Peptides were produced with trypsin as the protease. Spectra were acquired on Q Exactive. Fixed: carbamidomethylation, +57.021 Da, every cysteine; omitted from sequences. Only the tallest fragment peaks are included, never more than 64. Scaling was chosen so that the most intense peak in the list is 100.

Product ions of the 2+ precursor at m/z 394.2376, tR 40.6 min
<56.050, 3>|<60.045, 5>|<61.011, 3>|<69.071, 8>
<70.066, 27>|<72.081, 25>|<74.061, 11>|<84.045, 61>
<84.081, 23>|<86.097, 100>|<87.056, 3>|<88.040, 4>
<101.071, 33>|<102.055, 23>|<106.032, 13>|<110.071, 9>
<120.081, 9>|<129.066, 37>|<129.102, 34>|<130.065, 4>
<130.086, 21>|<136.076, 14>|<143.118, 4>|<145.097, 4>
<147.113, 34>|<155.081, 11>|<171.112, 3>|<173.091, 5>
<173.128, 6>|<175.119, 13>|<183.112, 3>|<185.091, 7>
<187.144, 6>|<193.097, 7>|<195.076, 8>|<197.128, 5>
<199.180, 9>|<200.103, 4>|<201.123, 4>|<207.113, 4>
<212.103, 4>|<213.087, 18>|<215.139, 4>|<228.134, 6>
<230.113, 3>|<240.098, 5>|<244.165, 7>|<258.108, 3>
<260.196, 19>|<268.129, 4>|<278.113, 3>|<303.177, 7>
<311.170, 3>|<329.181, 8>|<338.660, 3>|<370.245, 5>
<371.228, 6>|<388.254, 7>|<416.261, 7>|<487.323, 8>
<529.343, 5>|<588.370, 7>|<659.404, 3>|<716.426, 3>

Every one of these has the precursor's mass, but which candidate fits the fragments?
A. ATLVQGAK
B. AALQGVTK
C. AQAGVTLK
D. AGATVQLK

D. Compare the matched b and y ions: 3 for A, 2 for B, 5 for C and 10 for D.

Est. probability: 99%
Ions assigned: 72.081 (Imm-V), 74.061 (Imm-T), 84.045 (Imm-Q-NH3), 84.081 (Imm-K-NH3), 86.097 (Imm-L/I), 101.071 (a2), 129.066 (b2), 129.102 (y1-H2O), 130.086 (y1-NH3), 145.097 (internal-AT-CO), 147.113 (y1), 155.081 (internal-AT-H2O), 173.091 (internal-AT), 173.128 (internal-TV-CO), 183.112 (internal-TV-H2O), 200.103 (b3), 201.123 (internal-TV), 212.103 (internal-GAT-H2O), 228.134 (internal-VQ), 230.113 (internal-GAT), 244.165 (y4²⁺), 260.196 (y2), 311.170 (internal-TVQ-H2O), 329.181 (internal-TVQ), 370.245 (y3-H2O), 371.228 (y3-NH3), 388.254 (y3), 487.323 (y4), 588.370 (y5), 659.404 (y6), 716.426 (y7)